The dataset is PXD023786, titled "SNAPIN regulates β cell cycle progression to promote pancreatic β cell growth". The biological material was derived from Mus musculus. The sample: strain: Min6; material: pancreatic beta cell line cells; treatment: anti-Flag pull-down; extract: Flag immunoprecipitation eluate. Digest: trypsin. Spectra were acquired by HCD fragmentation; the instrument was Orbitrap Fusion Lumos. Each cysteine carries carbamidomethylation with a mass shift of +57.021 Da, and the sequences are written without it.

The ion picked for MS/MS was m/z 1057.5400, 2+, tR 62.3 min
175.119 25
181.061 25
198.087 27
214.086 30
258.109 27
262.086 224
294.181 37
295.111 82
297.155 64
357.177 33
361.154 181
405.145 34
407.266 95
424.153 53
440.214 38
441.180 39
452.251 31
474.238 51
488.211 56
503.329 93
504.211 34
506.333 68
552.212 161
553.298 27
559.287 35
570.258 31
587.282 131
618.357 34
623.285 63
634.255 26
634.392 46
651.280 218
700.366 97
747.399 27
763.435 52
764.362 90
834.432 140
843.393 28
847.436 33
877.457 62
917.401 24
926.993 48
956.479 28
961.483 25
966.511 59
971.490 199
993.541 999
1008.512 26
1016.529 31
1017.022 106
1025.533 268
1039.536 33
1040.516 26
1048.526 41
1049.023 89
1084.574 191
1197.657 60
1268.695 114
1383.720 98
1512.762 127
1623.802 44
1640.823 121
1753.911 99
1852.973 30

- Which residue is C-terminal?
  K, that is, lysine.

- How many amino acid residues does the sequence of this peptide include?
  18 amino acid residues.

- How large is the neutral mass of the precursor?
  Take the m/z, subtract 1.00728, multiply what remains by 2, and you get 2113.065 Da.

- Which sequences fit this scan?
  NM[+15.9949]VLQEDAILHSEDSLRK
How sure: good

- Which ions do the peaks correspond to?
  - b2-64, 198.087
- b2, 262.086
- b3-64, 297.155
- b3, 361.154
- b4, 474.238
- y4, 503.329
- y5, 618.357
- y6, 747.399
- y7, 834.432
- y15^2+, 877.457
- b8, 917.401
- y16^2+, 926.993
- y8, 971.490
- p-64^2+, 1025.533
- p-18^2+, 1048.526
- p-17^2+, 1049.023
- y9, 1084.574
- y10, 1197.657
- y11, 1268.695
- y12, 1383.720
- y13, 1512.762
- y14-17, 1623.802
- y14, 1640.823
- y15, 1753.911
- y16, 1852.973

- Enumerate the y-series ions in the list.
  y4, y5, y6, y7, y8, y9, y10, y11, y12, y13, y14, y15 and y16.

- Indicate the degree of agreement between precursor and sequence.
  The theoretical value, m/z 1057.5310, yields a relative error of +8.5 ppm.